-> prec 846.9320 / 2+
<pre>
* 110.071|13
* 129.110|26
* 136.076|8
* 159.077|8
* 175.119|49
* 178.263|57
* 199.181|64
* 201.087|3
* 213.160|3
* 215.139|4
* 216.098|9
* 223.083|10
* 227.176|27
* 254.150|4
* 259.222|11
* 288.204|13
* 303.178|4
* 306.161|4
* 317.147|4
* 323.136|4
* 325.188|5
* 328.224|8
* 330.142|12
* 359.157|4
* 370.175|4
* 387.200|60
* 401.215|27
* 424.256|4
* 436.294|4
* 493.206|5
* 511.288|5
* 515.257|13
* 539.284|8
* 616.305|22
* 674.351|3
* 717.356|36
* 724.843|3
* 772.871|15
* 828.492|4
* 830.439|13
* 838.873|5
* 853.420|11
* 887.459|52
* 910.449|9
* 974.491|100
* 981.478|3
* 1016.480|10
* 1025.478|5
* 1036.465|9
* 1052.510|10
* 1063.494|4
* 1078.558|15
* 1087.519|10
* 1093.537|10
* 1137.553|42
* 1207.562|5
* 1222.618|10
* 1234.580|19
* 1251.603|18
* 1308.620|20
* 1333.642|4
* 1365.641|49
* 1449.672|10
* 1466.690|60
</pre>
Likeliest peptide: LITGGNYSGLTTQPDR
Confidence: 99%
Competing matches: none
Theoretical neutral mass: 1691.8479 Da | Precursor error: +0.9 ppm | Explained intensity: 68% | Backbone bonds with an ion: 13 of 15 | From protein: Hypothetical conserved protein (RHE_PB00084, Q2K210) | Protein positions: 1036-1051 | Protein's organism: Rhizobium etli | Residues whose order the peaks leave open: P14-D15
Marked peaks: imm(Y) (136.076), internal-TG (159.077), y1 (175.119), a2 (199.181), internal-IT (215.139), internal-TGG (216.098), b2 (227.176), b3 (328.224), internal-TGGN (330.142), y3-17 (370.175), y3 (387.200), b5-18 (424.256), y4 (515.257), b6-17 (539.284), y5 (616.305), y6 (717.356), y14-18^2 (724.843), y7 (830.439), y8 (887.459), y9 (974.491), y10 (1137.553), y11-17 (1234.580), y11 (1251.603), y12 (1308.620), y13 (1365.641), y14-17 (1449.672), y14 (1466.690)

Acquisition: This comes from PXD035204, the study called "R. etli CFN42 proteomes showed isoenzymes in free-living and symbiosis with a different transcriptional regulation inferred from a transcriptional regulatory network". Material from Rhizobium etli CFN 42 was analysed. Proteins were proteolysed with trypsin. For these measurements the instrument was LTQ and fragmentation was done by HCD.